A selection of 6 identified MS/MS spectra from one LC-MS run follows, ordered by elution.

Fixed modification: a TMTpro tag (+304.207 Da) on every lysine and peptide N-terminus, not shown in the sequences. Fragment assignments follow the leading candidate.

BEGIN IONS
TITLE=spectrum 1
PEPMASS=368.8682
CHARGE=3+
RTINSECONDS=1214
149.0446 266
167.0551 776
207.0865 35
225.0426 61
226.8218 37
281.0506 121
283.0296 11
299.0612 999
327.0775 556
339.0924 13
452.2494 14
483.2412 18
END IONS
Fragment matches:
m/z 483.2412: y4+
m/z 452.2494: b1+
Best hit: M(ox)AVNGHR (0.90)
Precursor mass error: -0.3 ppm | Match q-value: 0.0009

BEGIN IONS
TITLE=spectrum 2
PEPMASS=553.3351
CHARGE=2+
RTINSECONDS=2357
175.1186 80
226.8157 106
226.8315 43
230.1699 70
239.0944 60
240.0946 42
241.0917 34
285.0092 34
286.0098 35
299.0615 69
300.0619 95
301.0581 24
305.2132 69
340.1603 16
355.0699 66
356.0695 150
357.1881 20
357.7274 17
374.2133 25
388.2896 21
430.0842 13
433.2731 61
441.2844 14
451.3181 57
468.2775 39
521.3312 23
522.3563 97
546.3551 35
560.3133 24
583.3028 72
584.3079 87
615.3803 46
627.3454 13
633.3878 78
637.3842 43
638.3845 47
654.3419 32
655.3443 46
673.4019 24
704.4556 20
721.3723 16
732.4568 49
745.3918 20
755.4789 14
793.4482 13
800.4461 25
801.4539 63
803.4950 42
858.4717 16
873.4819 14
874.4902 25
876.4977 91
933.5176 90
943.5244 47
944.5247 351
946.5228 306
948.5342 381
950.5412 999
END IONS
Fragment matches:
m/z 175.1186: y1+
m/z 374.2133: y3+
m/z 560.3133: y5+
m/z 673.4019: y6+
m/z 433.2731: b1+
m/z 546.3551: b2+
m/z 633.3878: b3+
m/z 732.4568: b4+
m/z 803.4950: b5+
m/z 357.1881: y3-NH3+
m/z 615.3803: b3-H2O+
m/z 305.2132: whole tag
Best hit: QLSVAQR (0.90)
Precursor mass error: -1.8 ppm | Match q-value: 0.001

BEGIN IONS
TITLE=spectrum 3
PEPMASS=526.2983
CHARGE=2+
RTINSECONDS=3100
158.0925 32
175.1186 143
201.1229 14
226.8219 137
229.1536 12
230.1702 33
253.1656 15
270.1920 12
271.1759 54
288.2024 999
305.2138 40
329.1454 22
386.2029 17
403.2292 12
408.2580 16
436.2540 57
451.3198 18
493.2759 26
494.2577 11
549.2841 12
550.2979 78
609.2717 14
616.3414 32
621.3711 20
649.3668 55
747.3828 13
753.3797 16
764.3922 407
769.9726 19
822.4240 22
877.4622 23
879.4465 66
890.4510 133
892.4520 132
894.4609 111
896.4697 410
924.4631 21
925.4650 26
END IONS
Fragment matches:
m/z 175.1186: y1+
m/z 288.2024: y2+
m/z 403.2292: y3+
m/z 616.3414: y6+
m/z 436.2540: b1+
m/z 493.2759: b2+
m/z 550.2979: b3+
m/z 649.3668: b4+
m/z 764.3922: b5+
m/z 158.0925: y1-NH3+
m/z 270.1920: y2-H2O+
m/z 271.1759: y2-NH3+
m/z 386.2029: y3-NH3+
m/z 408.2580: a1+
m/z 621.3711: a4+
m/z 329.1454: int(GGVD)
m/z 305.2138: whole tag
Best hit: MGGVDLR (0.99)
Precursor mass error: +0.4 ppm | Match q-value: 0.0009

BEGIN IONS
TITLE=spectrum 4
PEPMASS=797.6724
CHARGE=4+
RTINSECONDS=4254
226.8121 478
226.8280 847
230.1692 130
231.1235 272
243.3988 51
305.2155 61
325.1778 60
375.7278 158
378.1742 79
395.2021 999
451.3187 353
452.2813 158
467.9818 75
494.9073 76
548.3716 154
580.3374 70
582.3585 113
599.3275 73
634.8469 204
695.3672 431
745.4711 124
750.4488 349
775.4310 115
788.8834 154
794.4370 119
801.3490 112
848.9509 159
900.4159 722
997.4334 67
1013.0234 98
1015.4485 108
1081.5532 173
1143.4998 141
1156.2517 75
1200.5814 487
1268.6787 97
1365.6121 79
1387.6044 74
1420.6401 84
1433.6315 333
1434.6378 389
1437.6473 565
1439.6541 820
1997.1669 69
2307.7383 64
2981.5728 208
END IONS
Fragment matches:
m/z 451.3187: y1+
m/z 582.3585: y2+
m/z 750.4488: y4+
m/z 375.7278: y4++
m/z 599.3275: b8++
m/z 1268.6787: b9+
m/z 634.8469: b9++
m/z 775.4310: b12++
m/z 848.9509: b13++
m/z 1013.0234: b17++
m/z 548.3716: a3+
m/z 305.2155: whole tag
Best hit: AVTELNQHAPLAM(ox)VGDGINDAPAMK (0.90)
Precursor mass error: -1.8 ppm | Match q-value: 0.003
Probably mixed in: FQDVGSFDYGR/2 at m/z 797.89, with y3+ 395.2021, b2+ 580.3374, b3+ 695.3672, b4+ 794.4370, y7+ 801.3490, y8+ 900.4159, y9+ 1015.4485, y10+ 1143.4998, b8+ 1200.5814

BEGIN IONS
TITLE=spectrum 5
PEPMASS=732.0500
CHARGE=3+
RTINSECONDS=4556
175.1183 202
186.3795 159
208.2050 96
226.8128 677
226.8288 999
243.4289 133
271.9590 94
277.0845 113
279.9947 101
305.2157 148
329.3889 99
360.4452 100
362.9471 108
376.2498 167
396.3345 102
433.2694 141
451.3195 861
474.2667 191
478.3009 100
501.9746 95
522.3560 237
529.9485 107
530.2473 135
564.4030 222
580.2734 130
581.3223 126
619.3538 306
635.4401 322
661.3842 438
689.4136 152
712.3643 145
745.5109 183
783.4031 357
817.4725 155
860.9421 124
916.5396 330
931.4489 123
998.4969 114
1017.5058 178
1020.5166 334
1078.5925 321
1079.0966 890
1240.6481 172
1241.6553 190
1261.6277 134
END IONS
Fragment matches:
m/z 451.3195: y1+
m/z 564.4030: y2+
m/z 635.4401: y3+
m/z 581.3223: b2+
m/z 712.3643: b3+
m/z 783.4031: b4+
m/z 305.2157: whole tag
Best hit: FEMAM(ox)ELGNSEAIK (0.90)
Precursor mass error: -1.1 ppm | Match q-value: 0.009

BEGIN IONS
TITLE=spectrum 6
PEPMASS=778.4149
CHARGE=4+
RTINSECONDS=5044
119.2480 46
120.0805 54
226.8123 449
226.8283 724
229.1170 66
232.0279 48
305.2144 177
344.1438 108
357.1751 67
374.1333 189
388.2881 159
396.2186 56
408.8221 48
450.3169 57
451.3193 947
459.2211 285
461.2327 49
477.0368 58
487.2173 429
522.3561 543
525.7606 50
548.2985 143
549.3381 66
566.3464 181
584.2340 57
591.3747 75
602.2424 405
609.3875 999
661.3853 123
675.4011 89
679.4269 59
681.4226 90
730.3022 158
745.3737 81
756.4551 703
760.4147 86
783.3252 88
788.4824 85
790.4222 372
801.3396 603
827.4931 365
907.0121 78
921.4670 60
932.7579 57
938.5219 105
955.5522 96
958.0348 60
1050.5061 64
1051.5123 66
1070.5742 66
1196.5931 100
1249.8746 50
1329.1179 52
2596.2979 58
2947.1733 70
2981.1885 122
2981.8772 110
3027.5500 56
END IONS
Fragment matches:
m/z 451.3193: y1+
m/z 1196.5931: y7+
m/z 548.2985: b2+
m/z 661.3853: b3+
m/z 790.4222: b4+
m/z 921.4670: b5+
m/z 1050.5061: b6+
m/z 958.0348: b11++
m/z 591.3747: y3-CH4SO+
m/z 120.0805: F immonium
m/z 305.2144: whole tag
m/z 1051.5123: b6+ 13C
Best hit: QDLEMEALTFKPEEWGM(ox)K (0.90)
Precursor mass error: +0.6 ppm | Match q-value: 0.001

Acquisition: The peptides result from digestion with trypsin. Mass spectrometer used: Orbitrap Fusion Lumos.